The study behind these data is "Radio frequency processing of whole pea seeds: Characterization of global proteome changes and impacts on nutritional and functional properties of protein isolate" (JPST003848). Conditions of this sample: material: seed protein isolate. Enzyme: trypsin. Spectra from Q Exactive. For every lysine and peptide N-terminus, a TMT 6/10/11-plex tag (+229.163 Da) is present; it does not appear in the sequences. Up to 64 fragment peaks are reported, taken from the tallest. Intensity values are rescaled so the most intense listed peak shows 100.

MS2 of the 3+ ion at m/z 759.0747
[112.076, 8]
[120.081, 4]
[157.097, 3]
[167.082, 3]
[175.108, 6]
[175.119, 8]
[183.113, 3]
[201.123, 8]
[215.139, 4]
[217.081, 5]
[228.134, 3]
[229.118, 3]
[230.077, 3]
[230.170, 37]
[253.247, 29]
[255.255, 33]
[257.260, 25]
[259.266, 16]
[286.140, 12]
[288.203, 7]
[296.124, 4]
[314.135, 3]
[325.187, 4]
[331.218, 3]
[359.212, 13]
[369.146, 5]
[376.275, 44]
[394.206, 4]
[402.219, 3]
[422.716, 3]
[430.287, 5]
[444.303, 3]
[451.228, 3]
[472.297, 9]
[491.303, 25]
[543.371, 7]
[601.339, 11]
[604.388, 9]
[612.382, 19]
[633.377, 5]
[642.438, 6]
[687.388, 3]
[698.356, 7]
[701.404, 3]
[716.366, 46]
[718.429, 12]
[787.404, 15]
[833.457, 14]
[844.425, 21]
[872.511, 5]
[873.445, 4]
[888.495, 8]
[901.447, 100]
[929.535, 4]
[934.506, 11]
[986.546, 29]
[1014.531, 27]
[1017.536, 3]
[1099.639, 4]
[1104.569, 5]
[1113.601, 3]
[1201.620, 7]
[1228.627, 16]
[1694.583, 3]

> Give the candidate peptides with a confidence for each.
ELEDAGGLVDLTDNLDK
Confidence in the match: 0.99
Runners-up: none in contention

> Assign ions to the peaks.
201.12: DL-CO internal | 215.14: LT internal | 217.08: TD internal | 228.13: NL internal | 229.12: DL internal | 230.08: DN internal | 230.17: tag ion | 331.22: a(1) | 359.21: b(1) | 376.28: y(1) | 444.30: a(2) | 472.30: b(2) | 491.30: y(2) | 601.34: b(3) | 604.39: y(3) | 698.36: b(4)-H2O | 701.40: y(4)-NH3 | 716.37: b(4) | 718.43: y(4) | 787.40: b(5) | 833.46: y(5) | 844.43: b(6) | 901.45: b(7) | 934.51: y(6) | 1014.53: b(8) | 1113.60: b(9) | 1228.63: b(10)